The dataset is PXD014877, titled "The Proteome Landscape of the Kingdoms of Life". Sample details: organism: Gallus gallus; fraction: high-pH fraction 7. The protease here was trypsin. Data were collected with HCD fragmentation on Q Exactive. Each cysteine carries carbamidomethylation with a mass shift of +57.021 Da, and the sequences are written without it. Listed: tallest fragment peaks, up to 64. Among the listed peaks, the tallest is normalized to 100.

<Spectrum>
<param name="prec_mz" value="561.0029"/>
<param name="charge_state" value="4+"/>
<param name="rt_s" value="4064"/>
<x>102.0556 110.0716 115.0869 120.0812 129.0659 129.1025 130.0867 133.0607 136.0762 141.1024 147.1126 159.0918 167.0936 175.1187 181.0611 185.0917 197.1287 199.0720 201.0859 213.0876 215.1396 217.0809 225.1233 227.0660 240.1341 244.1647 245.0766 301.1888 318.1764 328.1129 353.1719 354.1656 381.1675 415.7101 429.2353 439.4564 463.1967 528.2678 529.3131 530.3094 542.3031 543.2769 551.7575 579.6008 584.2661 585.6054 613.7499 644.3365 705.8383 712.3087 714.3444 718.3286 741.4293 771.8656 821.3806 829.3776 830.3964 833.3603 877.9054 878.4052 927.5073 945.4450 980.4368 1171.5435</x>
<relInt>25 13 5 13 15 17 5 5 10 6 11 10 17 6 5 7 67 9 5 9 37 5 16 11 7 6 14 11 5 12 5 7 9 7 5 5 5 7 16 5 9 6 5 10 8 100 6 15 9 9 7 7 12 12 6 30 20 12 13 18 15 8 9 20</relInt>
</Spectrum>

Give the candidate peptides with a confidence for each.
EIEDPN[Deamidated]DQKPEDWDERPK (confidence 98%)

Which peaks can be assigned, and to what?
m/z 585.6054: y14+++
m/z 215.1396: a2
m/z 829.3776: y13++
m/z 102.0556: a1
m/z 1171.5435: y9
m/z 878.4052: y14++ iso1
m/z 129.1025: y1-H2O
m/z 529.3131: y4
m/z 225.1233: b2-H2O
m/z 644.3365: y5
m/z 245.0766: int. ED
m/z 877.9054: y14++
m/z 771.8656: y12++
m/z 328.1129: int. DPN[Deamidated]
m/z 227.0660: int. ED-H2O
m/z 147.1126: y1
m/z 159.0918: imm W
m/z 213.0876: int. DP
m/z 705.8383: y11-NH3++
m/z 945.4450: y7
m/z 584.2661: b5
m/z 185.0917: int. DP-CO
m/z 415.7101: y6++
m/z 714.3444: y11++
m/z 354.1656: b3-H2O
m/z 244.1647: y2
m/z 217.0809: int. ED-CO
m/z 130.0867: y1-NH3